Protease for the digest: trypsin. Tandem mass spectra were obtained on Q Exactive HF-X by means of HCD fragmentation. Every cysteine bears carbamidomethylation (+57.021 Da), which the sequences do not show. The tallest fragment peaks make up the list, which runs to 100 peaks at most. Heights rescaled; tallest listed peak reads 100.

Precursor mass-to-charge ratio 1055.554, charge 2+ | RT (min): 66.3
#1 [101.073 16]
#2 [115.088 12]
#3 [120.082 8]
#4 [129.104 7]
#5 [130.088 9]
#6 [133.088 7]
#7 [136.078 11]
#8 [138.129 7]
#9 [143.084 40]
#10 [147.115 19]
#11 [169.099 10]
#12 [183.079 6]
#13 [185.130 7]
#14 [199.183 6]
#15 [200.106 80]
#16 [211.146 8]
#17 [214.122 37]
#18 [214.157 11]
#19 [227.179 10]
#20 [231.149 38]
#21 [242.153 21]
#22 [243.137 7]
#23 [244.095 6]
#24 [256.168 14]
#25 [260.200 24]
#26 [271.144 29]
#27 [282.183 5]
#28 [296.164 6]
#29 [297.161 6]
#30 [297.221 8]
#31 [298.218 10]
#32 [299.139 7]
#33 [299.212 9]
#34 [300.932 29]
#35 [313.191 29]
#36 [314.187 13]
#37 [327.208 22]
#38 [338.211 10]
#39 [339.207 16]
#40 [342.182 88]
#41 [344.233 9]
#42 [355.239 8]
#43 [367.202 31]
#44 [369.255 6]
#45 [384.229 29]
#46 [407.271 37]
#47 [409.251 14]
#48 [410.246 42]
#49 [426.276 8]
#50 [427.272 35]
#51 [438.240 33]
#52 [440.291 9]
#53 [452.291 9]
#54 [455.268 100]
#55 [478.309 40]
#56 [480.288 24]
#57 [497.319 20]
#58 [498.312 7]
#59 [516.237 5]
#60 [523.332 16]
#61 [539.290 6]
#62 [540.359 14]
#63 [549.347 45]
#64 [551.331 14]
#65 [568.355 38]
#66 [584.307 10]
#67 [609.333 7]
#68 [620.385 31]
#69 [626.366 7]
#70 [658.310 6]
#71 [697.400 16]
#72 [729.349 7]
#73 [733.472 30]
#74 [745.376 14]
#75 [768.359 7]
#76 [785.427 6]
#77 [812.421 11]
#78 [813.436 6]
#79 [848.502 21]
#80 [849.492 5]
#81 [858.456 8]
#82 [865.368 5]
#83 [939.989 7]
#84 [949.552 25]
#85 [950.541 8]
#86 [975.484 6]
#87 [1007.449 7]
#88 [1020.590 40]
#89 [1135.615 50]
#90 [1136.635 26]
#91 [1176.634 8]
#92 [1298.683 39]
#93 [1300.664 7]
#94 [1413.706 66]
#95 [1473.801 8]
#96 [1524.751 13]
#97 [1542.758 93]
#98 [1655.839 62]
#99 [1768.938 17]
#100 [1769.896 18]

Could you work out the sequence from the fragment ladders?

From precursor m/z 1055.554 and charge 2+, the neutral mass comes to 2109.093 Da.

With water plus a proton (19.018) as the starting point, the y ladder from the C-terminus reads:
y1 147.115: +128.097 = K
y2 260.200: +113.085 = L/I
y3 407.271: +147.071 = F
y4 478.309: +71.038 = A
y5 549.347: +71.038 = A
y6 620.385: +71.038 = A
y7 733.472: +113.087 = L/I
y8 848.502: +115.030 = D
y9 949.552: +101.050 = T
y10 1020.590: +71.038 = A
y11 1135.615: +115.025 = D
y12 1298.683: +163.068 = Y
y13 1413.706: +115.023 = D
y14 1542.758: +129.052 = E
y15 1655.839: +113.081 = L/I
y16 1768.938: +113.099 = L/I
Subtract the last y ion from the whole peptide (MH+): 341.16 = a gap that this step does not resolve

b series | from N-terminus | start H+ (1.007):
b2 143.084: +142.077 = possibly A + A
b3 214.122: +71.038 = A
b4 342.182: +128.060 = Q
b5 455.268: +113.086 = L/I
b6 568.355: +113.087 = L/I
b7 697.400: +129.045 = E
b8 812.421: +115.021 = D
b9 975.484: +163.063 = Y

Putting the steps together: <gap 142.077>AQLLEDYDATDLAAAFLK. This is not a full sequence. Each L may be isoleucine.

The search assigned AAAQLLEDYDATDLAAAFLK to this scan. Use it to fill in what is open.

142.077 = AA (calculated 142.074)
The peptide's calculated mass is 2109.063 Da.

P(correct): 99%
Assignments:
mz,ion
455.268,b5
1542.758,y14
342.182,b4
200.106,int AQ
1413.706,y13
1655.839,y15
1135.615,y11
549.347,y5
143.084,b2
1020.590,y10
478.309,y4
1298.683,y12
568.355,b6
214.122,b3
407.271,y3
427.272,a5
438.240,b5-NH3
620.385,y6
733.472,y7
313.191,int AQL
384.229,int AAQL
271.144,int AAQ
949.552,y9
260.200,y2
327.208,int LAAA
242.153,int QL
848.502,y8
147.115,y1
1768.938,y16
101.073,imm(Q)
697.400,b7
256.168,int LAA
551.331,b6-NH3
540.359,a6
1524.751,y14-H2O
314.187,a4
115.088,a2
214.157,int QL-CO
812.421,b8
136.078,imm(Y)
227.179,int LL
130.088,y1-NH3
355.239,int QLL
426.276,int AQLL
120.082,imm(F)
243.137,int LE
939.989,y17-H2O(2+)
129.104,y1-H2O
185.130,int LA
199.183,int LL-CO
975.484,b9